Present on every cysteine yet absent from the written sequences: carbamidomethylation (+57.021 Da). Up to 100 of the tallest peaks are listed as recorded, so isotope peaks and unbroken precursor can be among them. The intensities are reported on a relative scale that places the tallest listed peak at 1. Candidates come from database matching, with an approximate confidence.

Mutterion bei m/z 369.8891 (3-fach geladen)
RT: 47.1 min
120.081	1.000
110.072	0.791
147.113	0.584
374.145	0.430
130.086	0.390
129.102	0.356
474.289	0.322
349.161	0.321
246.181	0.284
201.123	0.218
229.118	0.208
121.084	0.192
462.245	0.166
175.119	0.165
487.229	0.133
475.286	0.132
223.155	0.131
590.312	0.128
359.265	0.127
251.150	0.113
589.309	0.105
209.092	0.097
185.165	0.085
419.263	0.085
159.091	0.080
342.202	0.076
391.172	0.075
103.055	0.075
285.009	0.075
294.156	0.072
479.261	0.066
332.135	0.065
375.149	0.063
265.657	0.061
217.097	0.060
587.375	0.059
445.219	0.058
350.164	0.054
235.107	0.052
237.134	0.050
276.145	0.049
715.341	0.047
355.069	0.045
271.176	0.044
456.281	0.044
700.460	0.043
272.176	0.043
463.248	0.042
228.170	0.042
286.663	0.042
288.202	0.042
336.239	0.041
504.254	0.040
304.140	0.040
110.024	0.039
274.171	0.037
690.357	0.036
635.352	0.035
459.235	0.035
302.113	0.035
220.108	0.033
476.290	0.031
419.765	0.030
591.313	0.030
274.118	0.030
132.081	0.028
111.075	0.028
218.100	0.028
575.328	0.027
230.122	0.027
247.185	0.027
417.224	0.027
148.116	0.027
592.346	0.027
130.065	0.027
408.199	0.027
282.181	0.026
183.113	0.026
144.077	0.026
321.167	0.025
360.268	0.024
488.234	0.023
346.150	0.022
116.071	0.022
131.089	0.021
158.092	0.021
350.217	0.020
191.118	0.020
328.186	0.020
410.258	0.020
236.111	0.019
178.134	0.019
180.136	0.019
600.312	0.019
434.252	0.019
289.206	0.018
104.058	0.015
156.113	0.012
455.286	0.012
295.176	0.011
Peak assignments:
mz,ion
110.072,immonium H
111.075,immonium H M+1
129.102,y1-H2O
130.086,y1-NH3
131.089,y1-NH3 M+1
144.077,a2
147.113,y1
148.116,y1 M+1
180.136,y3++
228.170,y2-H2O
246.181,y2
247.185,y2 M+1
294.156,internal GVH
328.186,internal DLV
342.202,internal IID
350.217,internal VHI
359.265,y3
360.268,y3 M+1
391.172,b4-NH3
408.199,b4
410.258,y7-H2O++
419.263,y7++
419.765,y7++ M+1
455.286,internal IIDL
456.281,y4-H2O
474.289,y4
479.261,internal HIID
504.254,b5-NH3
587.375,y5
700.460,y6
Proposed peptides:
#1 NGVHIIDLVK (99%)
PTMs: none
Molecular formula: C50H86N14O14
Error: +0.6 ppm
Intensity explained: 40%
Bonds covered: 7 of 9
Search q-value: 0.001
Residues whose order the peaks leave open: N1-V3

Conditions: This sample is of Synechococcus elongatus PCC 7942 = FACHB-805 origin. Conditions of this sample: strain: PCC 7942; material: isolated thylakoid membranes; genotype: wild type; medium: BG11; treatment: growth light (40 µmol photons m-2 s-1); time: 14 days. enzyme=trypsin. Run on Q Exactive.